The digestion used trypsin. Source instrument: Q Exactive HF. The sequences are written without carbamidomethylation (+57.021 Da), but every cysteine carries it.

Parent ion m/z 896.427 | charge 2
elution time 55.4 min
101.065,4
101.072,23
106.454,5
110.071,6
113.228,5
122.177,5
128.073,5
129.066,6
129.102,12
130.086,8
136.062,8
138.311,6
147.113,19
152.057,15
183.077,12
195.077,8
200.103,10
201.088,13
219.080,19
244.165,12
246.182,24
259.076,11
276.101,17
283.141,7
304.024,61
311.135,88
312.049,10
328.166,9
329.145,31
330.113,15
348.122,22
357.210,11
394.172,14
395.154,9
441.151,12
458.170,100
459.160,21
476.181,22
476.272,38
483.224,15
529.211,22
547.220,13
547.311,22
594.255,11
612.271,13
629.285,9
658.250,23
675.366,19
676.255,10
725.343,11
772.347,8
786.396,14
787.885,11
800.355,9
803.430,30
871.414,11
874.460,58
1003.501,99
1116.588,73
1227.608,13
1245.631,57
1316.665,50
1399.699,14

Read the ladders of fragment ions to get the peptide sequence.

Precursor (2+) at m/z 896.427: neutral mass 1790.839 Da.

y series, C-terminal residue first, counted from water plus a proton (19.018):
y1 147.113: +128.095 = K
y2 246.182: +99.069 = V
y4 476.272: +230.090 = maybe E + T, or M + V; order not shown
y5 547.311: +71.039 = A
y6 675.366: +128.055 = Q
y7 803.430: +128.064 = Q
y8 874.460: +71.030 = A
y9 1003.501: +129.041 = E
y10 1116.588: +113.087 = L/I
y11 1245.631: +129.043 = E
y12 1316.665: +71.034 = A
MH+ minus the last y ion: 475.18 = a gap (residues unknown)

Take a proton (1.007) as the start and read the b series from the N-terminus:
b2 201.088: +200.081 = maybe A + E; order not shown
b3 329.145: +128.057 = Q
b4 476.181: +147.036 = M(+15.99)
b5 547.220: +71.039 = A
b6 676.255: +129.035 = E

Together the steps give <gap 200.081>QM[Oxidation]AELEAQQA<gap 230.090>VK, with each open stretch written as its mass. L is written for L/I.

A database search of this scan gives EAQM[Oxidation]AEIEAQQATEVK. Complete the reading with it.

200.081 Da is EA, whose residues add up to 200.080.
230.090 Da is TE, whose residues add up to 230.090.
Total: 1790.836 Da calculated, 1790.839 Da from the precursor.

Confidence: 0.99
Assigned peaks: y(1) (147.113), y(2) (246.182), y(4) (476.272), y(5) (547.311), y(6) (675.366), y(7) (803.430), y(8) (874.460), y(9) (1003.501), y(10) (1116.588), y(11) (1245.631), y(12) (1316.665), b(2) (201.088), b(3) (329.145), b(4) (476.181), b(5) (547.220), b(6) (676.255), y(1)-18 (129.102), y(1)-17 (130.086), y(3)-18 (357.210), y(7)-17 (786.396), y(11)-18 (1227.608), y(13)-64 (1399.699), b(2)-18 (183.077), b(3)-18 (311.135), b(4)-18 (458.170), b(4)-17 (459.160), b(5)-18 (529.211), b(6)-18 (658.250), b(7)-64 (725.343), int(AQ) (200.103), int(M[Oxidation]A) (219.080), int(QM[Oxidation]) (276.101), int(M[Oxidation]AE-18) (330.113), int(M[Oxidation]AE) (348.122), Imm-Q (101.072)